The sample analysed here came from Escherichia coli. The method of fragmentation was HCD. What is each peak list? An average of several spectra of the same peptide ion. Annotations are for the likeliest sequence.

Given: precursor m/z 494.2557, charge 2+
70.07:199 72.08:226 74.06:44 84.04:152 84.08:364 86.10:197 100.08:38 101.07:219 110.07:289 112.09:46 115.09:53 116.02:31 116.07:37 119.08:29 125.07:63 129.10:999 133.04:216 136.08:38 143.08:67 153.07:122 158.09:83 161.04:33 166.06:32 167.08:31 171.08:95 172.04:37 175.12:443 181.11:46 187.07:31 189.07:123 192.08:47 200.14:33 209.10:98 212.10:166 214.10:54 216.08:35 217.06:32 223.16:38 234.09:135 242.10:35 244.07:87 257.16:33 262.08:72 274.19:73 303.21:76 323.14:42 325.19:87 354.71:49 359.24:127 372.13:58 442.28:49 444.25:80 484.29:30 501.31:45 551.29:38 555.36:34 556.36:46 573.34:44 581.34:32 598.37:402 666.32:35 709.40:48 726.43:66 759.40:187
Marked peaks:
175.12,y1 +R
274.19,y2 +V
501.31,y4 +NI
598.37,y5 +P
726.43,y6 +Q
262.08,b2 +C[Carbamidomethyl]T
158.09,y1-17
257.16,y2-17
484.29,y4-17
581.34,y5-17
709.40,y6-17
244.07,b2-18
372.13,b3-18
133.04,a1
234.09,a2
325.19,PNI internal
70.07,P immonium
72.08,V immonium
74.06,T immonium
84.04,Q-17 immonium
86.10,L/I immonium
101.07,Q immonium
112.09,R-17 immonium
Match: C[Carbamidomethyl]TQPNIVR
ID confidence: 99%
PTMs: carbamidomethylation on C1
Molecular formula: C40H70N14O13S
Matched intensity: 43%